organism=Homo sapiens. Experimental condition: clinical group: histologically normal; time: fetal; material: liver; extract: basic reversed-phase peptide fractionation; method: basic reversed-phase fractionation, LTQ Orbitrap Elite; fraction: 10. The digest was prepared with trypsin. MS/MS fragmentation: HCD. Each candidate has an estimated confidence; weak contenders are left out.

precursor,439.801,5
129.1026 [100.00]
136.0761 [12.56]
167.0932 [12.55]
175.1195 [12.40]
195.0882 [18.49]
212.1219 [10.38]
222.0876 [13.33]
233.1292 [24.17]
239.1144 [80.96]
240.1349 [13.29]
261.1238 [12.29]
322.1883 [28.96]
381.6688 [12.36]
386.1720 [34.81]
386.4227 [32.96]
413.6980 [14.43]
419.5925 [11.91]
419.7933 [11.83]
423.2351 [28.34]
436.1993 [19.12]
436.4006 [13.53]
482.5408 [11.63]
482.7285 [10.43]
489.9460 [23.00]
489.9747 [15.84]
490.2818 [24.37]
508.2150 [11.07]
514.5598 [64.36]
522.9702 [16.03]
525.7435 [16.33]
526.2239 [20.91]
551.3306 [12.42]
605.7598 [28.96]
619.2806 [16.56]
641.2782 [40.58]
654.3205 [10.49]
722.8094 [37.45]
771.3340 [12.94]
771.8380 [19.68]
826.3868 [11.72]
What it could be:
- THTGEKPYAC(cam)SHC(cam)DKTFR	99%
Molecular formula: C92H139N29O30S2
Explained intensity: 63%
Measured neutral mass: 2193.969 Da
Explained peaks: 136.0761 (Y immonium); 175.1195 (y1+); 212.1219 (y3++); 233.1292 (PY-CO internal); 239.1144 (b2+); 261.1238 (PY internal); 322.1883 (y2+); 413.6980 (y6++); 419.5925 (y17^5); 419.7933 (y17^5 M+1); 423.2351 (y3+); 436.1993 (p-H2O^5); 436.4006 (p-NH3^5); 508.2150 (b5-H2O+); 514.5598 (y12+++); 525.7435 (y8++); 526.2239 (b5+); 551.3306 (y4+); 605.7598 (y9++); 619.2806 (y15+++); 641.2782 (y10++); 654.3205 (b6+); 722.8094 (y11++); 771.3340 (y12++); 771.8380 (y12++ M+1); 826.3868 (y6+)